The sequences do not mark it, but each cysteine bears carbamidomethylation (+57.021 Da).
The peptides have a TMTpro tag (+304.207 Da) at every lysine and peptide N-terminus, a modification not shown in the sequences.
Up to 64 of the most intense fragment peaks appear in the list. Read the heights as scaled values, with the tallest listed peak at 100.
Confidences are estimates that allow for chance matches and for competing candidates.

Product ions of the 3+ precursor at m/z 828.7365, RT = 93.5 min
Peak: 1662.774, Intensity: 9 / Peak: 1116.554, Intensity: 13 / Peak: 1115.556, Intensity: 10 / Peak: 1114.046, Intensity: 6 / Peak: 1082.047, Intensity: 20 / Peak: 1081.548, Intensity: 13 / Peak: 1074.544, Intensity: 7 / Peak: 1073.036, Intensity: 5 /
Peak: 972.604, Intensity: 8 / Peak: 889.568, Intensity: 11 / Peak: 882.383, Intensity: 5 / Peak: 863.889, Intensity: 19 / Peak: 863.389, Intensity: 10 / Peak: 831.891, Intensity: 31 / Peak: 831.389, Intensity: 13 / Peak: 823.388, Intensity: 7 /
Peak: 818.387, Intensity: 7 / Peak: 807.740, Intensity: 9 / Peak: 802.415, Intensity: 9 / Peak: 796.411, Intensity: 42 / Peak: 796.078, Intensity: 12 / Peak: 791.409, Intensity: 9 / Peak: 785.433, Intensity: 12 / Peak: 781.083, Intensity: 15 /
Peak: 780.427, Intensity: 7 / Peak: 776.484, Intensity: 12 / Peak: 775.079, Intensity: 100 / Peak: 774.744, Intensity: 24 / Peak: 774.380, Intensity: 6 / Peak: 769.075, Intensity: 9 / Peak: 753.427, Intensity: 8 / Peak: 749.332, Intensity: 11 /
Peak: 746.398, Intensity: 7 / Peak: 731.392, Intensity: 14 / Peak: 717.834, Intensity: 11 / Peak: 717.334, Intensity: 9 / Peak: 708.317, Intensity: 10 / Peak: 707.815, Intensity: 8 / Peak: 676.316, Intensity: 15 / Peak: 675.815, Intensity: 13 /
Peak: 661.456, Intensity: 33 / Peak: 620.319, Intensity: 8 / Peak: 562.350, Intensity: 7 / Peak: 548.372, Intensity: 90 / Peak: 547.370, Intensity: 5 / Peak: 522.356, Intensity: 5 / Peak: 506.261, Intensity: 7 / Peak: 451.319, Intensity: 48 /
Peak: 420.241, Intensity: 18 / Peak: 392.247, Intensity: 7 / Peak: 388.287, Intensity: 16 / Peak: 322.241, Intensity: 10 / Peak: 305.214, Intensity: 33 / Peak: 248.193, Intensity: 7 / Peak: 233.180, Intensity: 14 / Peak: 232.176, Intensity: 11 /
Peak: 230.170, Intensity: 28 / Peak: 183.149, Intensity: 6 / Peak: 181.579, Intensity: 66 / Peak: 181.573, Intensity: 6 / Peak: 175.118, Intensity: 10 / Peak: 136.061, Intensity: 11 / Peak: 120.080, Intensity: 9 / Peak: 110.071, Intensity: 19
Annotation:
| m/z | ion |
|---|---|
| 548.372 | y2+ |
| 451.319 | y1+ |
| 661.456 | y3+ |
| 305.214 | whole tag |
| 863.889 | b12-H3PO4++ M+1 |
| 420.241 | b1+ |
| 796.078 | p-H3PO4+++ |
| 776.484 | y4+ |
| 889.568 | y5+ |
| 863.389 | b12-H3PO4++ |
| 708.317 | b9++ M+1 |
| 120.080 | immonium F |
| 620.319 | b3+ |
| 707.815 | b9++ |
| 972.604 | y6-H3PO4+ |
| 392.247 | a1+ |
| 818.387 | b5-CH4SO+ |
| 882.383 | b5+ |
Best hit: DAEM(+15.99)DRNFDT(+79.97)LDLPK
Est. probability: 0.99
Formula: C91[13C]14H169N22[15N]4O38PS
Monoisotopic mass: 2483.1901 Da
Mass error: -1.0 ppm
Explained intensity: 34%
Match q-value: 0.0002
From protein: Splicing regulator ARVCF (Arvcf, P98203)
Order not fixed by the main ion series: A2-E3, M4-D5, R6-D9

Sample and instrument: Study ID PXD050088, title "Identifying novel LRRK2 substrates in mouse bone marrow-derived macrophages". Sampled organism(s): Mus musculus. Sample conditions: material: bone marrow-derived macrophages. The proteins had been digested by trypsin. Acquisition details: instrument Orbitrap Eclipse, fragmentation HCD.